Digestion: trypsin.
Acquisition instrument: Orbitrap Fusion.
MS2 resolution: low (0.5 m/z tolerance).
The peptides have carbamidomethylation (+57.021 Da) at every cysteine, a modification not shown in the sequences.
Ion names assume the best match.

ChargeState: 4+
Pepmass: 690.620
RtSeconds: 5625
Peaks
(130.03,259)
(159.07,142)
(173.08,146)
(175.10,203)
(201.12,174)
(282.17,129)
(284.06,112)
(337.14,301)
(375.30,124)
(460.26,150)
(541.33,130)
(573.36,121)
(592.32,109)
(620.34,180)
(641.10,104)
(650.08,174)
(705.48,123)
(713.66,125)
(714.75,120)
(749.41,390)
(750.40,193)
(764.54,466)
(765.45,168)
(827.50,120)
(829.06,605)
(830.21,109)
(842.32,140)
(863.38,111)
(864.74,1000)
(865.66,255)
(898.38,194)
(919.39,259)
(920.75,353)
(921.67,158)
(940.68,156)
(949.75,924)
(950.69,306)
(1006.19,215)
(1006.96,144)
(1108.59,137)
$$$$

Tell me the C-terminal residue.
Arginine, R.

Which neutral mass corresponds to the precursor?
The m/z less the proton mass (1.00728), all multiplied by 4, is 2758.451 Da.

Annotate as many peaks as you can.
y1 +R = 175.10 | y11++ = 650.08 | y13++ +TQ = 764.54 | y14++ +E = 829.06 | y15++ +A = 864.74 | y16++ +L = 920.75 | y17++ +G = 949.75 | y18++ +L = 1006.19 | b4 = 337.14 | b6 +PW = 620.34 | b7 +E = 749.41 | b7++ = 375.30 | b9 +LG = 919.39 | b9++ = 460.26 | y4-H2O = 541.33 | y17-H2O++ = 940.68 | a6 = 592.32 | imm(W) = 159.07 | b7 iso1 = 750.40

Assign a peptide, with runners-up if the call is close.
HAGAPWELGLAETQQTLLLNGLRDR (0.99)

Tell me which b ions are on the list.
b4, b6, b7 and b9.